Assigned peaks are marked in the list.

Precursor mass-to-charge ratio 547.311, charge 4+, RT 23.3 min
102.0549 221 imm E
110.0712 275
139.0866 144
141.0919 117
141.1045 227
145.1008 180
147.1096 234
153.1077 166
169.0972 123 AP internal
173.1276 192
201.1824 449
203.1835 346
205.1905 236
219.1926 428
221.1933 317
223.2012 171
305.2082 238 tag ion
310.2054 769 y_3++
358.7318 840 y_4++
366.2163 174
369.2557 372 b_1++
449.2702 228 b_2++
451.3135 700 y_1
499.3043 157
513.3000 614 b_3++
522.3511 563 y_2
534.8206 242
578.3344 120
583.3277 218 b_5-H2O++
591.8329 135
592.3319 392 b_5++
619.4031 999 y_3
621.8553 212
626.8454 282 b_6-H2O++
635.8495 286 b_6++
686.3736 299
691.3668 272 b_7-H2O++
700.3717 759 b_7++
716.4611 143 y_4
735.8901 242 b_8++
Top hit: (+304.21)-K(+304.21)C(+57.02)QASSEAPPAK(+304.21) (secure)
Modifications: an iTRAQ 8-plex tag on the N-terminus, an iTRAQ 8-plex tag on K1, carbamidomethylation on C2 and an iTRAQ 8-plex tag on K12
Monoisotopic mass: 2185.2293 Da
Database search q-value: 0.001
Stretches of unproven order: A4-S5

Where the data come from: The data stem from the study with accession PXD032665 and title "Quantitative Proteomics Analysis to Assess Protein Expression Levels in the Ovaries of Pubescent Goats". The biological source of the sample is Capra hircus. Sample conditions: strain: Anhui white goat; material: ovary; itraq mix: prepubertal and pubertal ovaries. Protease for the digest: trypsin. Run on Q Exactive HF.